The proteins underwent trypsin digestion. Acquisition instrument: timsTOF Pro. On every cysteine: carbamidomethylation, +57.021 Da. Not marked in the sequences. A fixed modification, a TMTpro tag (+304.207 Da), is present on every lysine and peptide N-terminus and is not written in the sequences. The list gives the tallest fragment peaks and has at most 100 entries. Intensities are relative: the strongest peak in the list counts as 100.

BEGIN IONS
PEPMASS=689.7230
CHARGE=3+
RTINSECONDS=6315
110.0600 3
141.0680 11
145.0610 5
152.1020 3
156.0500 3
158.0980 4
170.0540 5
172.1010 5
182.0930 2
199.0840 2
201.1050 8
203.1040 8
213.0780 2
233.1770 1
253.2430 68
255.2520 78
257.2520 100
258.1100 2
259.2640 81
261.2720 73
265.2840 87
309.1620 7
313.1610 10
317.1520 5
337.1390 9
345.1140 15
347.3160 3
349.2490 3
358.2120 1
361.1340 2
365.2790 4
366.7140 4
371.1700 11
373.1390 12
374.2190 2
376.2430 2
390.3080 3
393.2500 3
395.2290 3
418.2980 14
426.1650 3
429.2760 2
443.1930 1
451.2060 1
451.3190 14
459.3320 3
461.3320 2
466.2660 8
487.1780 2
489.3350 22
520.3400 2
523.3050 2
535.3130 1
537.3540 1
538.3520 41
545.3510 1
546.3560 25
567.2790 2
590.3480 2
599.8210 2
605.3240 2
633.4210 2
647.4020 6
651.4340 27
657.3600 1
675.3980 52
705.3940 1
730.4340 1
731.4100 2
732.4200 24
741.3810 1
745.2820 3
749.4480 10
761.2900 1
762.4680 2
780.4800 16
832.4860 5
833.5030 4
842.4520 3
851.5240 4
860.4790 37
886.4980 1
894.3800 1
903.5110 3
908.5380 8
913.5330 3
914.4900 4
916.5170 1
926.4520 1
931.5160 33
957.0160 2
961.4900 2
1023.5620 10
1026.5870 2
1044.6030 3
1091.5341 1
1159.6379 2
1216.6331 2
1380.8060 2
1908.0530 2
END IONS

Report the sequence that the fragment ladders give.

Precursor m/z = 689.7230, charge = 3+, neutral mass = 2066.147 Da.

Starting from water plus a proton (19.018), the y series reads from the C-terminus:
y1 451.3190: +432.3012 = K(+304.21)
y2 538.3520: +87.0330 = S
y3 651.4340: +113.0820 = L/I
y4 780.4800: +129.0460 = E
y ion 908.5380: +128.0580 = perhaps Q, or A + G (order unknown)
y ion 1023.5620: +115.0240 = D
From the last y ion to the intact peptide (MH+): 1043.59 = unidentified residues

b series read N-terminus first; origin at a proton (1.007):
b1 418.2980: +417.2907 = L/I with the terminal +304.21
b2 489.3350: +71.0370 = A
b3 546.3560: +57.0210 = G
b4 675.3980: +129.0420 = E
b5 732.4200: +57.0220 = G
b6 860.4790: +128.0590 = Q
b7 931.5160: +71.0370 = A
b8 1044.6030: +113.0870 = L/I

Together the steps give LAGEGQALD[128.0580 Da]ELSK, with each open stretch written as its mass. Any L could be I.

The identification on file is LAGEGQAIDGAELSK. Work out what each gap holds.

GA accounts for the 128.0580 gap (calc. 128.059).
The peptide's calculated mass is 2066.150 Da.

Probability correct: 99%
Fragment assignments:
- 258.1100: int(AGE)
- 418.2980: b1
- 451.3190: y1
- 489.3350: b2
- 520.3400: y2-18
- 538.3520: y2
- 546.3560: b3
- 633.4210: y3-18
- 647.4020: a4
- 651.4340: y3
- 675.3980: b4
- 732.4200: b5
- 762.4680: y4-18
- 780.4800: y4
- 832.4860: a6
- 833.5030: y5-18
- 860.4790: b6
- 908.5380: y6
- 914.4900: b7-17
- 931.5160: b7
- 1023.5620: y7
- 1026.5870: b8-18
- 1044.6030: b8